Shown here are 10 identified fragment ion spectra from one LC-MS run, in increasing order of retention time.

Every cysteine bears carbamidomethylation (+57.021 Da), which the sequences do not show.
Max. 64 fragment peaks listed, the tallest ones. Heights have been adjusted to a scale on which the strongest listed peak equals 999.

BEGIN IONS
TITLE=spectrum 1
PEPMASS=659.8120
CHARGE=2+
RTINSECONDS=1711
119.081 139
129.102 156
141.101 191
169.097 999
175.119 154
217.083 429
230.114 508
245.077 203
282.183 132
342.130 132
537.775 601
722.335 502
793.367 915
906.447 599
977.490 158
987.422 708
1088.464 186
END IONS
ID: DEPAIASGESQSK
ID confidence: fairly confident, 90%
Intensity explained: 75%
Bonds covered: 5 of 12
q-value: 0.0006
From protein: Uncharacterized protein (LOC101258335, A0A3Q7FDW1)
Order not shown by the fragments: D1-E2, S7-K13
Peak labels:
  169.10 int. PA
  793.37 y8
  537.78 y11^2
  906.45 y9
  722.34 y7
  217.08 a2
  245.08 b2
  141.10 int. PA-CO
  977.49 y10
  129.10 y1-H2O
  342.13 b3
  282.18 int. PAI

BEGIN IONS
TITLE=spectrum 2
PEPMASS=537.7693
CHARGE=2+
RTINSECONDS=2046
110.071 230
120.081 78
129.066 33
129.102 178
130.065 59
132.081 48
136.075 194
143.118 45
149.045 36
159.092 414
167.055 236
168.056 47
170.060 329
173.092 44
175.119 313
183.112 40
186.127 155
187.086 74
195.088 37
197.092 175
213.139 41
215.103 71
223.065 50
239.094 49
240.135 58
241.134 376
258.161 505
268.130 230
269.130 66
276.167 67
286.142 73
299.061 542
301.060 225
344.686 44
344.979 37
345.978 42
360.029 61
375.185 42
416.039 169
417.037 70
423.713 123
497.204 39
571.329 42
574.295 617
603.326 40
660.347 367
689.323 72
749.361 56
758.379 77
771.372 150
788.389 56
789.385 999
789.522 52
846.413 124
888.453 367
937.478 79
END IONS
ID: WVEGNNVTR
ID confidence: confident, 99%
Intensity explained: 40%
Bonds covered: 6 of 8
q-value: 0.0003
Order not shown by the fragments: N5-V7
Peak labels:
  789.39 y7
  258.16 a2
  159.09 imm W
  660.35 y6
  888.45 y8
  175.12 y1
  268.13 int. VEG-H2O
  771.37 y7-H2O
  286.14 int. VEG
  276.17 y2
  603.33 y5

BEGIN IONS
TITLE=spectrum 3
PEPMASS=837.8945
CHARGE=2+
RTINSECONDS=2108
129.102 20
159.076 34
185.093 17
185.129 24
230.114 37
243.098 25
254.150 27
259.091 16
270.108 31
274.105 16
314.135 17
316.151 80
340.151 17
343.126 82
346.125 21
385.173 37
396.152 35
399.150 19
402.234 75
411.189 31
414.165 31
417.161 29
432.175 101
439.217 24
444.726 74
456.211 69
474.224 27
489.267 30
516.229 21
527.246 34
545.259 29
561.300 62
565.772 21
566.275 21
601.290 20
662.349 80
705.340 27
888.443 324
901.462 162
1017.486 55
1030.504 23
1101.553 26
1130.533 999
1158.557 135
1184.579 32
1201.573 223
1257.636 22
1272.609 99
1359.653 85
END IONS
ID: ASEEVGAEPVSESPASK isolated at M+1
ID confidence: fairly confident, 90%
Intensity explained: 18%
Bonds covered: 8 of 16
Order not shown by the fragments: A1-S2, G6-A7, P9-V10, S11-E12, P14-K17
Peak labels:
  901.46 y9
  1158.56 y12
  402.23 y4
  159.08 b2
  270.11 b3-H2O
  489.27 y5
  417.16 b4
  705.34 y7
  1030.50 y10
  1257.64 y13
  516.23 b5
  129.10 y1-H2O
  399.15 b4-H2O

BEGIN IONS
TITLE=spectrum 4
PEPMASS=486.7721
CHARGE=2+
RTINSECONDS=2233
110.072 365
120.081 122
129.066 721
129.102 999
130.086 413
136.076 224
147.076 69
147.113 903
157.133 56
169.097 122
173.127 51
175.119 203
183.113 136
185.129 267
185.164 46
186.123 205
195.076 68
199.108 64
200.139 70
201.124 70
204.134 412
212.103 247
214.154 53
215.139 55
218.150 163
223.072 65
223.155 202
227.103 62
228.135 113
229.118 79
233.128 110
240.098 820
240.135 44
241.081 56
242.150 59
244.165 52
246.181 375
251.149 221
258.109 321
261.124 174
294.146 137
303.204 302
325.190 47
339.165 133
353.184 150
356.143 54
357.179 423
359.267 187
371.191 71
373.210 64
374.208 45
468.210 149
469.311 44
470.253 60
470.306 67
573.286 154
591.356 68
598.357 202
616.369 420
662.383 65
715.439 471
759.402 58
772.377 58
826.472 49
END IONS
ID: EQVEQIVK
ID confidence: confident, 99%
Intensity explained: 54%
Bonds covered: 6 of 7
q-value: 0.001
From protein: inositol-3-phosphate synthase (LOC543809, A0A3Q7GNM9)
Order not shown by the fragments: E1-Q2
Peak labels:
  129.10 y1-H2O
  147.11 y1
  240.10 b2-H2O
  715.44 y6
  357.18 b3
  616.37 y5
  130.09 y1-NH3
  246.18 y2
  258.11 b2
  598.36 y5-H2O
  359.27 y3
  353.18 int. EQI-H2O
  468.21 b4-H2O
  339.17 b3-H2O
  228.14 int. QV
  229.12 int. VE
  371.19 int. EQI
  201.12 int. VE-CO
  200.14 int. QV-CO
  242.15 int. QI
  241.08 b2-NH3
  214.15 int. QI-CO
  244.17 y4^2
  826.47 y7-NH3
  469.31 y4-H2O

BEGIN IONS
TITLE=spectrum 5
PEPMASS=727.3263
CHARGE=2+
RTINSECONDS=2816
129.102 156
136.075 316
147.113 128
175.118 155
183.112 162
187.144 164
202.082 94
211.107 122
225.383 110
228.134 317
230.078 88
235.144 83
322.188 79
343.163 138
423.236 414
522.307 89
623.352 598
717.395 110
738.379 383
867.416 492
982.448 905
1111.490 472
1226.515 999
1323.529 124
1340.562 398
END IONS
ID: INDEDEDTVTFR
ID confidence: confident, 99%
Intensity explained: 83%
Bonds covered: 11 of 11
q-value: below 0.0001
From protein: K Homology domain-containing protein (LOC101248503, A0A3Q7HLD4)
Order not shown by the fragments: none
Peak labels:
  1226.52 y10
  982.45 y8
  623.35 y5
  867.42 y7
  1111.49 y9
  423.24 y3
  1340.56 y11
  738.38 y6
  228.13 b2
  175.12 y1
  343.16 b3
  1323.53 y11-NH3
  211.11 b2-NH3
  202.08 int. ND-CO
  522.31 y4
  230.08 int. ND
  322.19 y2

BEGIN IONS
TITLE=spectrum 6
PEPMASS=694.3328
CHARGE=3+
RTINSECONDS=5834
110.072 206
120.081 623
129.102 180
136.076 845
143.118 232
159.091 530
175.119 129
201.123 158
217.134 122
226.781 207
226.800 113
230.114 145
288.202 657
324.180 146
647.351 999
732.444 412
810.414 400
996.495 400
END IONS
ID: EM(ox)KQEFLYWYPFDLR
ID confidence: fairly confident, 90%
Intensity explained: 73%
Bonds covered: 5 of 14
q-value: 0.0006
From protein: leucine--tRNA ligase (LOC101260692, A0A3Q7EZK3)
Order not shown by the fragments: E1-Y8, P11-D13
Peak labels:
  647.35 y5
  136.08 imm Y
  288.20 y2
  120.08 imm F
  159.09 imm W
  810.41 y6
  996.50 y7
  324.18 y5^2
  175.12 y1

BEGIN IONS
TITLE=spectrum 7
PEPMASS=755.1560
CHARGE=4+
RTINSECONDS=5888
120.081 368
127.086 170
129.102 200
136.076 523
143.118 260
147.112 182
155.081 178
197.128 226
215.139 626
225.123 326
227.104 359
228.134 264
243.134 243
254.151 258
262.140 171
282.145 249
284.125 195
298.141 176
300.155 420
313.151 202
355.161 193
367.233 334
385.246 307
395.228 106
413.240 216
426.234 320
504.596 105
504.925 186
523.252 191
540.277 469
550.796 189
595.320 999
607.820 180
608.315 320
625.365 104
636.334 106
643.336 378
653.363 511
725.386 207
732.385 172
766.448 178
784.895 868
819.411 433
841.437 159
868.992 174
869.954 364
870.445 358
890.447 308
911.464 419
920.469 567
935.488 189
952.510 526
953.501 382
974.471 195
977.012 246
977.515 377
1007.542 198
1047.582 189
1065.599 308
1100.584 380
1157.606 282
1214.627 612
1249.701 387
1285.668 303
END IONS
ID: EIGLPSGALNILTGLGPEAGGPLASHPHVDK
ID confidence: confident, 99%
Intensity explained: 74%
Bonds covered: 21 of 30
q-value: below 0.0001
Order not shown by the fragments: E1-I2, P5-A8, L9-N10, P17-E18, P22-L23, P27-V29
Peak labels:
  595.32 y5
  784.90 y16^2
  215.14 a2
  1214.63 y12
  920.47 y19^2
  952.51 b10
  540.28 int. PSGALN
  819.41 y7
  300.16 b3
  911.46 y19-H2O^2
  1100.58 y10
  643.34 y13^2
  977.52 y20^2 M+1
  869.95 y18^2
  227.10 int. PE
  225.12 b2-H2O
  426.23 int. PSGAL
  1065.60 b11
  890.45 y8
  385.25 a4
  1285.67 y13
  1157.61 y11
  228.13 int. LN
  282.15 b3-H2O
  977.01 y20^2
  243.13 b2
  413.24 b4
  725.39 b8
  313.15 int. PSGA
  129.10 y1-H2O
  284.13 int. GPE
  355.16 int. GPEA
  550.80 y10^2
  935.49 b10-NH3
  1047.58 b11-H2O
  147.11 y1
  607.82 y12^2
  155.08 int. GP
  298.14 int. PEA
  732.39 y6
  262.14 y2
  127.09 int. GP-CO
  841.44 y17^2
  395.23 b4-H2O
  636.33 b7-H2O
  504.60 y15^3

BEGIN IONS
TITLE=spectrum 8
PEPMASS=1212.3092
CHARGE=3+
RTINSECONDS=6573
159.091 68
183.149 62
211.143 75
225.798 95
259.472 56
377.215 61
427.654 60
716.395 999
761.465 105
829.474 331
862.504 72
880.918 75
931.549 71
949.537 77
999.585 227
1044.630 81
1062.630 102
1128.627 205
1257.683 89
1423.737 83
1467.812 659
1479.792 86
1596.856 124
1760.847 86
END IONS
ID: IVGLHQITSIGSTDITDTWEPLEEGLLPLETTR
ID confidence: fairly confident, 90%
Intensity explained: 86%
Bonds covered: 12 of 32
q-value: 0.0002
From protein: DNA/RNA-binding protein Alba-like domain-containing protein (A0A3Q7G3X9)
Order not shown by the fragments: I1-I7, G11-W19, P21-L22, G25-L26, P28-E30, T31-R33
Peak labels:
  716.40 y6
  1467.81 y13
  829.47 y7
  999.59 y9
  1128.63 y10
  1596.86 y14
  761.47 b7
  1062.63 b10
  1257.68 y11
  1044.63 b10-H2O
  949.54 b9
  211.14 int. PL
  862.50 b8
  931.55 b9-H2O
  159.09 imm W
  183.15 int. PL-CO
  377.22 y3

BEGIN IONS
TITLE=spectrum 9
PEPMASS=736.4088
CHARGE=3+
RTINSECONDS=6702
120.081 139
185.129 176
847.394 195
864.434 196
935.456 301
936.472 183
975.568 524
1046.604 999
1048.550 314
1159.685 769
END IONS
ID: DLVLGHGALVALLAQFNEQAK
ID confidence: fairly confident, 90%
Intensity explained: 95%
Bonds covered: 5 of 20
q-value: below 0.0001
Order not shown by the fragments: D1-V10, Q15-K21
Peak labels:
  1046.60 b11
  1159.69 b12
  975.57 b10
  1048.55 y9
  935.46 y8
  864.43 y7
  847.39 y7-NH3
  185.13 int. AL
  120.08 imm F

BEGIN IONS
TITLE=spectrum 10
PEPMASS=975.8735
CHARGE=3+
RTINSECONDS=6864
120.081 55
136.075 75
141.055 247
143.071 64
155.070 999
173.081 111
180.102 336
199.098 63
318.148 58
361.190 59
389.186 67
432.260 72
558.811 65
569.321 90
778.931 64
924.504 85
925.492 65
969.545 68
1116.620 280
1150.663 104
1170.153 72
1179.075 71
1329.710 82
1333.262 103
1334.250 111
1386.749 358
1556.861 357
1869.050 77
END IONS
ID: LM(ox)GAGAATIALAGAAIGIGNVFSSLIHSVAR
ID confidence: fairly confident, 90%
Intensity explained: 44%
Bonds covered: 11 of 30
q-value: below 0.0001
From protein: ATP synthase subunit 9, mitochondrial (ATP9, P60117)
Order not shown by the fragments: L1-M2, G5-A12, G13-I16, G17-I18, N20-V21, S23-I26, S28-R31
Peak labels:
  1386.75 y13
  1556.86 y15
  1116.62 y10
  1333.26 y29^2
  569.32 y5
  1329.71 y12
  1869.05 y19
  432.26 y4
  969.55 y9
  389.19 b4
  558.81 y10^2
  778.93 y15^2
  361.19 a4
  318.15 b3
  120.08 imm F

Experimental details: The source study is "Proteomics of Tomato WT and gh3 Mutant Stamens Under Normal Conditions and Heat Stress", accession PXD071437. The sample originates from Solanum lycopersicum. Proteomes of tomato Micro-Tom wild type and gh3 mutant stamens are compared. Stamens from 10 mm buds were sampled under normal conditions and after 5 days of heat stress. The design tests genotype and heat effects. The protease here was trypsin. The mass spectrometer was Q Exactive.